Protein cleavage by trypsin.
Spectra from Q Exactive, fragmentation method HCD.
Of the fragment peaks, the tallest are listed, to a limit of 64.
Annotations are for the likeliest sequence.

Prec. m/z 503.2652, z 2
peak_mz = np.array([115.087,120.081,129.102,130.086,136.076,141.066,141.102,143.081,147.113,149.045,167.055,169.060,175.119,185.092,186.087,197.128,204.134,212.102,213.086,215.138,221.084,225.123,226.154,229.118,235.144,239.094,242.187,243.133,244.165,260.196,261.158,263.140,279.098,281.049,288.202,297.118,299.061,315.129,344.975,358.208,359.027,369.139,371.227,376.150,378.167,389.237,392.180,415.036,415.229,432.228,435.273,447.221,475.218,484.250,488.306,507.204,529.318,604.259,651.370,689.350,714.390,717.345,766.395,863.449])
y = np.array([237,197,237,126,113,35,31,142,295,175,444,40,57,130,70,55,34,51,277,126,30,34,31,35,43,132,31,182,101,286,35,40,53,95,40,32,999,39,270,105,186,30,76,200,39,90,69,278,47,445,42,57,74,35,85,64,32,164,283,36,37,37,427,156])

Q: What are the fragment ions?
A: {"y_1": 147.113, "y_2": 260.196, "y_3": 389.237, "y_4": 488.306, "y_5": 651.370, "y_6": 766.395, "y_7": 863.449, "y_7 2+": 432.228, "b_2": 143.081, "y_1-H2O": 129.102, "y_1-NH3": 130.086, "y_2-H2O": 242.187, "y_3-H2O": 371.227, "a_2": 115.087, "int(PDY)": 376.150, "int(DYV)": 378.167, "int(YVE)": 392.180, "int(PDYV)": 475.218, "int(DYVE)": 507.204, "int(PDYVE)": 604.259, "int(PDYVEL)": 717.345, "immonium Y": 136.076}

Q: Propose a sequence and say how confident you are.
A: AAPDYVELK
P(correct): 99%

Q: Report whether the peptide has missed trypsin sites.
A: Count: 0.